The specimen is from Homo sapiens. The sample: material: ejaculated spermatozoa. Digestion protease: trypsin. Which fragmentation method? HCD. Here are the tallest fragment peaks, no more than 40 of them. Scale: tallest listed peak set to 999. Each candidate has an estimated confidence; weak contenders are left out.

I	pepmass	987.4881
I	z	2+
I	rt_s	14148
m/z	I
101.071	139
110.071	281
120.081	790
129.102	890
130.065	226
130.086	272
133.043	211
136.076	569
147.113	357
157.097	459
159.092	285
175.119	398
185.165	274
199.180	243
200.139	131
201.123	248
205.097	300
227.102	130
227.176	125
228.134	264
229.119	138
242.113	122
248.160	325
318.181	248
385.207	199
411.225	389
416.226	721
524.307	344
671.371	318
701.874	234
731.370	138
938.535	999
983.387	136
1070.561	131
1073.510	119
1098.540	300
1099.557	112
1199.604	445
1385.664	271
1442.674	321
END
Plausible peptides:
1) GVLN(deam)FGGETC(cam)PGLFLYTK	99%
Monoisotopic mass: 1972.9605 Da; Error: +0.6 ppm; Intensity explained: 64%; Backbone bonds with an ion: 11 of 17; Protein match: Inactive serine protease 54 (PRSS54, Q6PEW0); Protein's organism: Homo sapiens
Interpreted peaks: 120.081 imm. F | 129.102 a2 | 130.086 y1-17 | 133.043 imm. C(cam) | 136.076 imm. Y | 147.113 y1 | 157.097 b2 | 201.123 LN(deam)-28 internal | 205.097 FG internal | 229.119 LN(deam) internal | 248.160 y2 | 318.181 GLF internal | 385.207 b4 | 411.225 y3 | 524.307 y4 | 671.371 y5 | 938.535 y8 | 1199.604 y10 | 1385.664 y12 | 1442.674 y13